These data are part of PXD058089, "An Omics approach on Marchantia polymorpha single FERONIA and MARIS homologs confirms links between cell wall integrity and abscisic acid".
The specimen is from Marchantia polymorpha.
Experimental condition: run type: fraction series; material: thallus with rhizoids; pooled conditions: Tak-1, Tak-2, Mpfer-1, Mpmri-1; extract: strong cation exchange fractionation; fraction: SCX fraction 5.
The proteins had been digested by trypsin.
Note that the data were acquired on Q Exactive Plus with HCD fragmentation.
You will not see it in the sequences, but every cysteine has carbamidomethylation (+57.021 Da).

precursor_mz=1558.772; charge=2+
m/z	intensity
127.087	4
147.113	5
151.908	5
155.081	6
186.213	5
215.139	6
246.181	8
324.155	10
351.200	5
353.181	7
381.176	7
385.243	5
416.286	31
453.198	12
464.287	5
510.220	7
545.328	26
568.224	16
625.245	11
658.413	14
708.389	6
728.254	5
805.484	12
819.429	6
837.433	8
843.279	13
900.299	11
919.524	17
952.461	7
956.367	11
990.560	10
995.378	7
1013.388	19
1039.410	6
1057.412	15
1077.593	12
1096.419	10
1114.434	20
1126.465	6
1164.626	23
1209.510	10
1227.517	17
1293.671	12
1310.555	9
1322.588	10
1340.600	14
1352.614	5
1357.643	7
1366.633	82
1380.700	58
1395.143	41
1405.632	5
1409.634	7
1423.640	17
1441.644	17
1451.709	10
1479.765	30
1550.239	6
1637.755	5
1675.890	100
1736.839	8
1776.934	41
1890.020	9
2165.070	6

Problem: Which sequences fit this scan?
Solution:
#1 LTIGPPEEDCDITPVVSESSANFIEGLVK (prob. 99%)

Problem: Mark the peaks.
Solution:
147.11 → y(1) +K
246.18 → y(2) +V
416.29 → y(4) +GL
545.33 → y(5) +E
658.41 → y(6) +I
805.48 → y(7) +F
919.52 → y(8) +N
990.56 → y(9) +A
1077.59 → y(10) +S
1164.63 → y(11) +S
1293.67 → y(12) +E
1380.70 → y(13) +S
1479.77 → y(14) +V
1675.89 → y(16) +PV
1776.93 → y(17) +T
1890.02 → y(18) +I
2165.07 → y(20) +CD
1451.71 → y(27)(2+)
215.14 → b(2) +LT
385.24 → b(4) +IG
708.39 → b(7) +PPE
837.43 → b(8) +E
952.46 → b(9) +D
1227.52 → b(11) +CD
1340.60 → b(12) +I
1441.64 → b(13) +T
1736.84 → b(16) +PVV
1357.64 → y(25)-H2O(2+)
464.29 → b(5)-H2O
819.43 → b(8)-H2O
1209.51 → b(11)-H2O
1322.59 → b(12)-H2O
1423.64 → b(13)-H2O
127.09 → int GP-CO
155.08 → int GP
324.16 → int PPE
381.18 → int GPPE
453.20 → int PPEE
568.22 → int PPEED
728.25 → int PPEEDC